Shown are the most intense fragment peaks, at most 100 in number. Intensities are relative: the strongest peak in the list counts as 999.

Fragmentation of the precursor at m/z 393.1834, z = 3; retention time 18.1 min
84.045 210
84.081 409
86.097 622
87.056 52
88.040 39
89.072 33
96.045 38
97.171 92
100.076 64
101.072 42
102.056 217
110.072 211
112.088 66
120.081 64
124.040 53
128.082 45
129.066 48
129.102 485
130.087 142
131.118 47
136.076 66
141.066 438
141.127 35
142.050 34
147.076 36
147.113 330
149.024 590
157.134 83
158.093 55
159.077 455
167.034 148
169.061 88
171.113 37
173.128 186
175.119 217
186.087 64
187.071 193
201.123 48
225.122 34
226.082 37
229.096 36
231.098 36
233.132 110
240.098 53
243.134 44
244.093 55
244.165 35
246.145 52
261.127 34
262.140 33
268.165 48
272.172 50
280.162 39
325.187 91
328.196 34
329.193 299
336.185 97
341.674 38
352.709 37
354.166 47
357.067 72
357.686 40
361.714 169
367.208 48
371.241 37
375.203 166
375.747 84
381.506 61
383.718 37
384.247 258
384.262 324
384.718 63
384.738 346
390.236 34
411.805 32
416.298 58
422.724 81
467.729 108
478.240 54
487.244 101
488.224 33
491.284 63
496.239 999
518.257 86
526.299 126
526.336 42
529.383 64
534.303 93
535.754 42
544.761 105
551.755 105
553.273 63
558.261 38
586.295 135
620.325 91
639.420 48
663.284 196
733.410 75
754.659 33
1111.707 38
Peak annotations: 175.12 y1 +R | 272.17 y2 +P | 329.19 y3 +G | 558.26 y5 +ND | 357.69 y6^2+ +R | 467.73 y8^2+ +GY | 496.24 y9^2+ +G | 187.07 b2 +GE | 244.09 b3 +G | 158.09 y1-17 | 551.76 y10-18^2+ | 169.06 b2-18 | 226.08 b3-18 | 159.08 a2 | 84.05 E-18 immonium | 87.06 N immonium | 88.04 D immonium | 102.06 E immonium | 112.09 R-17 immonium | 136.08 Y immonium
Candidates:
* GEGGYRNDGPR 0.99
Modifications: none
Molecular formula: C47H72N18O18
Theoretical neutral mass: 1176.5272 Da
Precursor error: +1.0 ppm
Matched intensity: 28%
Cleavages seen: 7 of 10
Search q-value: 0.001
Order not shown by the fragments: G1-E2, G4-Y5, N7-D8

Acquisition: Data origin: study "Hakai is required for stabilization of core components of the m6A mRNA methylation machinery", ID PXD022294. The sample comes from Drosophila melanogaster. The sample: strain: S2R+; material: cells; genotype: control knockdown (lacZ dsRNA). Proteolysis: trypsin. MS/MS on Q Exactive Plus, fragmentation by HCD.